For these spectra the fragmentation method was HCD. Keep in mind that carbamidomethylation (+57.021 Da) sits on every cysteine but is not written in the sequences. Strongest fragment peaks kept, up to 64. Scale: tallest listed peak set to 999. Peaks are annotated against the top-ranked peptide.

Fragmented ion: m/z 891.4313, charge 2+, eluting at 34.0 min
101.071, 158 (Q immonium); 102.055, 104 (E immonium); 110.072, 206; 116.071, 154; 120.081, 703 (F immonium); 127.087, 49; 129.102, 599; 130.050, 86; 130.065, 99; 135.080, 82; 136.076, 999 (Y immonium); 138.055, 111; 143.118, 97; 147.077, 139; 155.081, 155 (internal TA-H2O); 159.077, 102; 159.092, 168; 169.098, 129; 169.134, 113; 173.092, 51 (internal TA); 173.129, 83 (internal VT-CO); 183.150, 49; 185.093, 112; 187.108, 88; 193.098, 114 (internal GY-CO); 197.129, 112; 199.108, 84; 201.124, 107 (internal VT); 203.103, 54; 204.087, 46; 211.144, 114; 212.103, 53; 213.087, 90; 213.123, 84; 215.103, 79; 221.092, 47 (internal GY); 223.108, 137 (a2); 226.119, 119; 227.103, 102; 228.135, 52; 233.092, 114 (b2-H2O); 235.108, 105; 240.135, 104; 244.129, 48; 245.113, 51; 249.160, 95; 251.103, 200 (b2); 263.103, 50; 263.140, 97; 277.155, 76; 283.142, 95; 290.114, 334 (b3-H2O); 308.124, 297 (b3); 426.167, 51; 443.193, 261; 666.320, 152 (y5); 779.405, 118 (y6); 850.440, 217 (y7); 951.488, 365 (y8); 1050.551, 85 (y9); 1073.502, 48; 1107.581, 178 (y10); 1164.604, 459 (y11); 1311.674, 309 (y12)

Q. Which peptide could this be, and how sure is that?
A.
* YSGYFGGVTALSREQF, 0.99

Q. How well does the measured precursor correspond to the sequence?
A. A theoretical m/z of 891.4283 puts the error at +3.4 ppm.

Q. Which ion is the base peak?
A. The signal at m/z 136.076 is annotated Y immonium: the immonium ion of tyrosine.

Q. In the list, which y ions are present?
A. y5, y6, y7, y8, y9, y10, y11 and y12.

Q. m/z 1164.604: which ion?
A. The ion y11 gives the peak at m/z 1164.604; it corresponds to the last 11 residues (GGVTALSREQF), charge 1+.